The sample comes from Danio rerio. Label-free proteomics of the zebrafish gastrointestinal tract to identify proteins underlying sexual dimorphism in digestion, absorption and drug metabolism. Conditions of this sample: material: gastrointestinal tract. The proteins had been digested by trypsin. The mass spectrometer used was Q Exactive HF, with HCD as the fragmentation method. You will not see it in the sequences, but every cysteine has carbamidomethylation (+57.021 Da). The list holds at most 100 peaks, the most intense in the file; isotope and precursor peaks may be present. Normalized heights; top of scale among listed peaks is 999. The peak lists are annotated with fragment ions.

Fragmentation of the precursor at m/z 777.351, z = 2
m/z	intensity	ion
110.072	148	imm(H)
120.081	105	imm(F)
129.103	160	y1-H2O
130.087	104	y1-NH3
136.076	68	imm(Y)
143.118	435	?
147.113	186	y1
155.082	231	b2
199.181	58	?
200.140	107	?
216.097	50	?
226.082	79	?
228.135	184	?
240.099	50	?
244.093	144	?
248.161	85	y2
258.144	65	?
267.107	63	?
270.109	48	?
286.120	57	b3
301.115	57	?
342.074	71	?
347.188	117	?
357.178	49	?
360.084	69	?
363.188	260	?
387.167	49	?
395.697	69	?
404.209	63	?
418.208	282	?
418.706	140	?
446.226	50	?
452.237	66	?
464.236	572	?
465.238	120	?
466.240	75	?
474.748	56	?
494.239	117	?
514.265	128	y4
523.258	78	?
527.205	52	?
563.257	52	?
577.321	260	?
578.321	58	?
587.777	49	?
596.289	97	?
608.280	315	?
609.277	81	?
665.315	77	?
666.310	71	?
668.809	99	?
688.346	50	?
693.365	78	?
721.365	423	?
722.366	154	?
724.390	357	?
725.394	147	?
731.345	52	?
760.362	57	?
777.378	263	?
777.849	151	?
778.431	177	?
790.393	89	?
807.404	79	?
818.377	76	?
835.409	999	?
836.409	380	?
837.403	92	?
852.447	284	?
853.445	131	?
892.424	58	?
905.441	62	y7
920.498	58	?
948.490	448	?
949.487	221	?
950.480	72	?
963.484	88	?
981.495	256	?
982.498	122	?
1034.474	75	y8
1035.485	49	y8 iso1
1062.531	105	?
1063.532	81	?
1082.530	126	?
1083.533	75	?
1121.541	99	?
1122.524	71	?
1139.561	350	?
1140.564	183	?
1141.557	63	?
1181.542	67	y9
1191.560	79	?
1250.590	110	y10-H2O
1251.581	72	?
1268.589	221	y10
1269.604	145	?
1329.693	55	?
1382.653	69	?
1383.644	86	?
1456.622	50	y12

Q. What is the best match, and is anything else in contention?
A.
- PGMSFEDYIHETK (99%)